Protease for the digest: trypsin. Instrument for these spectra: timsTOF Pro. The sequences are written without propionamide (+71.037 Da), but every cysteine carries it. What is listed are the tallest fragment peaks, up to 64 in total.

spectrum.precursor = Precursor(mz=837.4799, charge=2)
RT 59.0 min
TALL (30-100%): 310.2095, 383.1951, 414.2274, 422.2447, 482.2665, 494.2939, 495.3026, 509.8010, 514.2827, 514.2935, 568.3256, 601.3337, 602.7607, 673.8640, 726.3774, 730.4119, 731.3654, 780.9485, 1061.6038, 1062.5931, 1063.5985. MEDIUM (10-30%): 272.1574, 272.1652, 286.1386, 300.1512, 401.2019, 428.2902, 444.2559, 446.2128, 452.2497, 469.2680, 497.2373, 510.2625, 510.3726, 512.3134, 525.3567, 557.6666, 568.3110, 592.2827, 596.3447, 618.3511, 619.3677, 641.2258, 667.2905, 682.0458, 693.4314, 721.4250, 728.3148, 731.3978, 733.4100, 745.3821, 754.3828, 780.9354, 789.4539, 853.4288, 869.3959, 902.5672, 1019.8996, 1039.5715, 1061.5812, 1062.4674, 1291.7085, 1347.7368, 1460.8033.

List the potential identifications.
1) LTLGEVPKDQVYALK [99%]

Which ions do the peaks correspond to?
1061.60: y9, 1063.60: b10-H2O, 383.20: GEVP internal, 730.41: y13 2+, 673.86: y12 2+, 514.28: b5, 310.21: b3-H2O, 494.29: y4, 401.20: TLGE internal, 780.94: y14 2+, 286.14: GEV internal, 721.43: y6, 568.31: PKDQV internal

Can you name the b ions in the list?
b5.

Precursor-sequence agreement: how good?
Using the theoretical m/z of 837.4773, one obtains an error of +3.1 ppm.

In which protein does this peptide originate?
Exportin-7 (XPO7, Q9UIA9), residues 814 to 828.

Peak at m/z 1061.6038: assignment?
mz=1061.6038; ion=y9; description=the last 9 residues (PKDQVYALK), charge 1+